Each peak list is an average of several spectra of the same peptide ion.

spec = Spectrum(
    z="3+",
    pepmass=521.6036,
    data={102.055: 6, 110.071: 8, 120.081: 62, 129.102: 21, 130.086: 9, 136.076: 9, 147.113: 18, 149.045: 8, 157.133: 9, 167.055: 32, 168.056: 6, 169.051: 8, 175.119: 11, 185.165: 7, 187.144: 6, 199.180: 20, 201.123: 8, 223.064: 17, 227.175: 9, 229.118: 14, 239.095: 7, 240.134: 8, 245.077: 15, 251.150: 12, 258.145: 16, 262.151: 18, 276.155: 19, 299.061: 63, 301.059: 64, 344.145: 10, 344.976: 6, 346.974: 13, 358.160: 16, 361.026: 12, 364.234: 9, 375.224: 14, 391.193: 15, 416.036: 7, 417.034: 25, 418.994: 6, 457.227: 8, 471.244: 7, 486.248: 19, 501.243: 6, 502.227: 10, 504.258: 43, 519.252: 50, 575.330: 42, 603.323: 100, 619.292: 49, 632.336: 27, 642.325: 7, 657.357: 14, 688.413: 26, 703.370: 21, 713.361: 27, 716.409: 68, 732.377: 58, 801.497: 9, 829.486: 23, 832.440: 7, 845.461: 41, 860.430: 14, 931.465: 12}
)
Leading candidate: LHLYDAFAIQESR
Probability: 99%
Chemical formula: C71H107N19O21 | Theoretical neutral mass: 1561.7889 Da | Explained intensity: 25% | Bond coverage: 10 of 12 | Protein match: Putative protein YbeM (ybeM, P0DP64) | Organism: Escherichia coli | Stretches of unproven order: L1-H2, Y4-D5
Explained peaks: 102.055 -> Imm-E, 110.071 -> Imm-H, 120.081 -> Imm-F, 136.076 -> Imm-Y, 175.119 -> y1, 251.150 -> b2, 262.151 -> y2, 364.234 -> b3, 391.193 -> y3, 457.227 -> b8-18^2, 501.243 -> y4-18, 502.227 -> y4-17, 519.252 -> y4, 632.336 -> y5, 642.325 -> b5, 703.370 -> y6, 713.361 -> b6, 832.440 -> a7, 860.430 -> b7, 931.465 -> b8

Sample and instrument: The specimen is from Escherichia coli. These are HCD spectra.